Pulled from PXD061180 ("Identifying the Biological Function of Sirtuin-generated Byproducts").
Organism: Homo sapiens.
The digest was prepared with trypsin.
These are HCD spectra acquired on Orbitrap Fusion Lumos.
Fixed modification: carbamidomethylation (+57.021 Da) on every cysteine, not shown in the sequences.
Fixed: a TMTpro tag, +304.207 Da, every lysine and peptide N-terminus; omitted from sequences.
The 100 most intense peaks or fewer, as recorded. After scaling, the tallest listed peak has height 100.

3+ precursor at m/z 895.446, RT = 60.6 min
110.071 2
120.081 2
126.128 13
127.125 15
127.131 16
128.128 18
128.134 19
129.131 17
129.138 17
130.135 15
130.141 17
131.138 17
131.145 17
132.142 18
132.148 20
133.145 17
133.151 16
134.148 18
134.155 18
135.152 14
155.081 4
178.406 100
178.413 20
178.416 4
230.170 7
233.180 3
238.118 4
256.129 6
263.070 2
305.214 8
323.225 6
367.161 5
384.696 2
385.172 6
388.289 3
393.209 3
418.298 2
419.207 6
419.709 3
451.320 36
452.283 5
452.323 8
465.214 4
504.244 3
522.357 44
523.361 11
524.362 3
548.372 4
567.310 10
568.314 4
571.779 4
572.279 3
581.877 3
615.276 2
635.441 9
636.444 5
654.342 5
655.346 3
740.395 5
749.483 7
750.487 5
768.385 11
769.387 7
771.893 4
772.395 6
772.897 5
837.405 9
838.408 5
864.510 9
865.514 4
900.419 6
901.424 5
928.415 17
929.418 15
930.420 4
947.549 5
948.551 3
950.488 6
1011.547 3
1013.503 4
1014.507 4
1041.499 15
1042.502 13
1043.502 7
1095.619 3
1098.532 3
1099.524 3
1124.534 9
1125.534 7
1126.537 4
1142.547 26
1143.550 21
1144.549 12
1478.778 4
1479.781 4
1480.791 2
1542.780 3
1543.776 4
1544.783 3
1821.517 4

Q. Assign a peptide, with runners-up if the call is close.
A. FDSNCITPGTEFM[Oxidation]DNLAK
ID confidence: confident

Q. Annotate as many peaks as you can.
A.
- Imm-F, 120.08
- tag reporter, 126.13
- tag reporter, 127.13
- tag reporter, 127.13
- tag reporter, 128.13
- tag reporter, 128.13
- tag reporter, 129.13
- tag reporter, 129.14
- tag reporter, 130.14
- tag reporter, 130.14
- tag reporter, 131.14
- tag reporter, 131.15
- tag reporter, 132.14
- tag reporter, 132.15
- tag reporter, 133.15
- tag reporter, 133.15
- tag reporter, 134.15
- tag reporter, 134.16
- tag reporter, 135.15
- internal TPG-H2O, 238.12
- internal TPG, 256.13
- cleaved tag, 305.21
- internal PGTE, 385.17
- y1, 451.32
- b1, 452.28
- y1 isotope, 452.32
- y2, 522.36
- y2 isotope, 523.36
- y2 2nd isotope, 524.36
- b2, 567.31
- b2 isotope, 568.31
- y3, 635.44
- y3 isotope, 636.44
- b3, 654.34
- b3 isotope, 655.35
- a4, 740.40
- y4, 749.48
- y4 isotope, 750.49
- b4, 768.39
- b4 isotope, 769.39
- y11++, 771.89
- y11++ isotope, 772.40
- y11++ 2nd isotope, 772.90
- y5, 864.51
- y5 isotope, 865.51
- a5, 900.42
- a5 isotope, 901.42
- b5, 928.42
- b5 isotope, 929.42
- b5 2nd isotope, 930.42
- y6-CH4SO, 947.55
- y6-CH4SO isotope, 948.55
- y6, 1011.55
- a6, 1013.50
- a6 isotope, 1014.51
- b6, 1041.50
- b6 isotope, 1042.50
- b6 2nd isotope, 1043.50
- b7-H2O, 1124.53
- b7-H2O isotope, 1125.53
- b7-H2O 2nd isotope, 1126.54
- b7, 1142.55
- b7 isotope, 1143.55
- b7 2nd isotope, 1144.55
- y11-CH4SO, 1478.78
- y11-CH4SO isotope, 1479.78
- y11-CH4SO 2nd isotope, 1480.79
- y11, 1542.78
- y11 isotope, 1543.78
- y11 2nd isotope, 1544.78

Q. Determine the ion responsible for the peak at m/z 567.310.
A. m/z 567.310 represents b2, namely the first 2 residues (FD), charge 1+.

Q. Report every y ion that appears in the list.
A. y1, y2, y3, y4, y5, y6 and y11.

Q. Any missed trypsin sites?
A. None present.

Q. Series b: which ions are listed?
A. b1, b2, b3, b4, b5, b6 and b7.